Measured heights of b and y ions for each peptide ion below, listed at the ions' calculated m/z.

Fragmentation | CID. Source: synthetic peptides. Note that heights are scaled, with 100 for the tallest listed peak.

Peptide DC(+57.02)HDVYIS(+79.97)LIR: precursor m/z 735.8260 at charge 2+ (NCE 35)
276.065 -> 4 [b2]
288.203 -> 5 [y2]
314.113 -> 1 [b5²⁺]
395.645 -> 4 [b6²⁺]
401.287 -> 11 [y3]
413.124 -> 13 [b3]
452.187 -> 2 [b7²⁺]
472.254 -> 1 [y7²⁺]
528.151 -> 23 [b4]
529.768 -> 2 [y8²⁺]
535.686 -> 3 [b8²⁺]
568.285 -> 18 [y4]
592.228 -> 3 [b9²⁺]
598.297 -> 34 [y9²⁺]
627.219 -> 56 [b5]
648.770 -> 4 [b10²⁺]
678.312 -> 100 [y10²⁺]
681.370 -> 13 [y5]
790.282 -> 21 [b6]
844.433 -> 30 [y6]
903.367 -> 17 [b7]
943.501 -> 15 [y7]
1058.528 -> 13 [y8]
1183.449 -> 2 [b9]
1195.587 -> 4 [y9]
1296.533 -> 8 [b10]

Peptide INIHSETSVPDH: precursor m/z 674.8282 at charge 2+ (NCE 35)
228.134 -> 8 [b2]
271.104 -> 9 [y2]
341.218 -> 4 [b3]
347.680 -> 1 [b6²⁺]
368.156 -> 100 [y3]
467.225 -> 9 [y4]
478.277 -> 18 [b4]
491.254 -> 1 [b9²⁺]
504.723 -> 16 [y9²⁺]
539.780 -> 2 [b10²⁺]
554.257 -> 9 [y5]
561.265 -> 24 [y10²⁺]
565.309 -> 10 [b5]
597.293 -> 3 [b11²⁺]
618.286 -> 16 [y11²⁺]
655.305 -> 14 [y6]
694.352 -> 9 [b6]
784.347 -> 10 [y7]
795.400 -> 13 [b7]
871.379 -> 43 [y8]
882.432 -> 9 [b8]
981.500 -> 59 [b9]
1008.438 -> 29 [y9]
1078.553 -> 3 [b10]
1121.522 -> 4 [y10]
1193.580 -> 22 [b11]

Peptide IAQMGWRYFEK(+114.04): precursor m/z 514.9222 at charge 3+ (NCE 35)
185.128 -> 20 [b2]
261.156 -> 22 [y1]
313.187 -> 17 [b3]
390.198 -> 8 [y2]
422.218 -> 6 [b7²⁺]
428.719 -> 11 [y5²⁺]
444.228 -> 9 [b4]
501.249 -> 6 [b5]
503.750 -> 10 [b8²⁺]
521.759 -> 4 [y6²⁺]
537.267 -> 4 [y3]
550.270 -> 35 [y7²⁺]
577.284 -> 10 [b9²⁺]
615.790 -> 72 [y8²⁺]
641.805 -> 11 [b10²⁺]
679.819 -> 92 [y9²⁺]
687.328 -> 5 [b6]
700.330 -> 6 [y4]
715.338 -> 100 [y10²⁺]
843.429 -> 1 [b7]
856.431 -> 2 [y5]
1099.532 -> 3 [y7]

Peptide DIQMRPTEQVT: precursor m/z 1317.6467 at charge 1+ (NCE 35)
644.318 -> 9 [b5]
674.336 -> 5 [y6]
830.437 -> 2 [y7]
842.419 -> 2 [b7]
961.477 -> 4 [y8]
971.461 -> 25 [b8]
1089.536 -> 3 [y9]
1099.520 -> 10 [b9]
1198.589 -> 17 [b10]
1202.620 -> 100 [y10]

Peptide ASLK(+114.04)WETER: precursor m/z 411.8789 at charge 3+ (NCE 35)
159.076 -> 27 [b2]
175.119 -> 10 [y1]
203.108 -> 6 [y3²⁺]
257.653 -> 20 [b4²⁺]
267.630 -> 7 [y4²⁺]
272.160 -> 6 [b3]
304.162 -> 14 [y2]
350.692 -> 57 [b5²⁺]
360.669 -> 68 [y5²⁺]
405.209 -> 100 [y3]
465.738 -> 10 [b7²⁺]
481.738 -> 44 [y6²⁺]
514.298 -> 48 [b4]
530.259 -> 6 [b8²⁺]
534.252 -> 46 [y4]
538.280 -> 92 [y7²⁺]
581.796 -> 25 [y8²⁺]
700.378 -> 12 [b5]
720.331 -> 13 [y5]
829.420 -> 3 [b6]

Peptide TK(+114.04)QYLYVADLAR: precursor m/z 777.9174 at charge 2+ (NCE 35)
246.156 -> 2 [y2]
322.690 -> 1 [y6²⁺]
344.193 -> 24 [b2]
359.240 -> 16 [y3]
456.235 -> 1 [b6²⁺]
472.251 -> 24 [b3]
474.267 -> 18 [y4]
545.304 -> 44 [y5]
635.315 -> 16 [b4]
644.373 -> 43 [y6]
690.862 -> 2 [b11²⁺]
727.394 -> 10 [y11²⁺]
748.399 -> 41 [b5]
807.436 -> 77 [y7]
911.462 -> 23 [b6]
920.520 -> 47 [y8]
1010.531 -> 24 [b7]
1081.568 -> 13 [b8]
1083.583 -> 65 [y9]
1196.595 -> 11 [b9]
1211.642 -> 100 [y10]
1309.679 -> 5 [b10]
1380.716 -> 6 [b11]

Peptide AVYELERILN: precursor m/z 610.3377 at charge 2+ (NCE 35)
334.176 -> 8 [b3]
463.219 -> 19 [b4]
515.330 -> 44 [y4]
525.285 -> 100 [y8²⁺]
574.819 -> 3 [y9²⁺]
576.303 -> 32 [b5]
644.373 -> 67 [y5]
705.345 -> 30 [b6]
757.457 -> 44 [y6]
886.499 -> 21 [y7]
1049.563 -> 30 [y8]

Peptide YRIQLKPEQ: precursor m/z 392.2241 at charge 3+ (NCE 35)
147.076 -> 10 [y1]
217.132 -> 3 [b3²⁺]
281.161 -> 24 [b4²⁺]
307.679 -> 3 [y5²⁺]
320.172 -> 11 [b2]
337.703 -> 17 [b5²⁺]
371.708 -> 20 [y6²⁺]
373.172 -> 15 [y3]
401.750 -> 3 [b6²⁺]
428.250 -> 7 [y7²⁺]
433.256 -> 7 [b3]
450.277 -> 10 [b7²⁺]
501.267 -> 11 [y4]
506.301 -> 17 [y8²⁺]
514.798 -> 100 [b8²⁺]
561.314 -> 15 [b4]
614.351 -> 19 [y5]
674.398 -> 14 [b5]
802.493 -> 1 [b6]

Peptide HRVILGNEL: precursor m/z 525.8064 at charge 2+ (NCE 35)
294.167 -> 5 [b2]
310.206 -> 1 [b5²⁺]
375.187 -> 3 [y3]
393.236 -> 3 [b3]
395.738 -> 14 [b7²⁺]
432.209 -> 4 [y4]
460.259 -> 100 [b8²⁺]
506.320 -> 17 [b4]
545.293 -> 7 [y5]
619.404 -> 19 [b5]
658.377 -> 1 [y6]
676.425 -> 4 [b6]
757.445 -> 3 [y7]
790.468 -> 7 [b7]
913.547 -> 1 [y8]
919.511 -> 4 [b8]